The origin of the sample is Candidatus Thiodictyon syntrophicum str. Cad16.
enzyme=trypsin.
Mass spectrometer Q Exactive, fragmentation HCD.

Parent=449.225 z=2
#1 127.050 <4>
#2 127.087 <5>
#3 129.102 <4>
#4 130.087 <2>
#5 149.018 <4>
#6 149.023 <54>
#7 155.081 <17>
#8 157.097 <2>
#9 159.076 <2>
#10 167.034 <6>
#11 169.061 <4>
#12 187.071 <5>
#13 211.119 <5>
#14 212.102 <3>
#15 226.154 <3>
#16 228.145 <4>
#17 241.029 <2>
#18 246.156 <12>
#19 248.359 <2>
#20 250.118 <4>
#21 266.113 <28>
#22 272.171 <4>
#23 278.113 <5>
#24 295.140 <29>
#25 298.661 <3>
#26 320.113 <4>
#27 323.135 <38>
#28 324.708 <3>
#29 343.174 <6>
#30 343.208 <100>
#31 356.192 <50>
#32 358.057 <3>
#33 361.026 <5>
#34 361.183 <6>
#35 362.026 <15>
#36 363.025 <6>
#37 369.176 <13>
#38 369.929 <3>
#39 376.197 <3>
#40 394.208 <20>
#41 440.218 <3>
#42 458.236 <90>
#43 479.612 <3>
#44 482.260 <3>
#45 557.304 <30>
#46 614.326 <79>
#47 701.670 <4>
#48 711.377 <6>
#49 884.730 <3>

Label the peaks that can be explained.
343.208 y(3); 458.236 y(4); 614.326 y(6); 356.192 y(7)++; 323.135 b(4)-H2O; 557.304 y(5); 266.113 b(3)-H2O; 155.081 int. GP; 369.176 int. PGVD; 343.174 int. DAR; 711.377 y(7); 127.087 int. GP-CO; 187.071 b(2); 228.145 int. AR; 272.171 y(2); 129.102 int. GV-CO; 169.061 b(2)-H2O; 440.218 b(5); 212.102 int. GPG; 298.661 y(6)-H2O++; 159.076 a(2); 157.097 int. GV

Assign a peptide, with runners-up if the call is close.
EGPGVDARP
Match probability: 99%

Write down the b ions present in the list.
b2 and b5.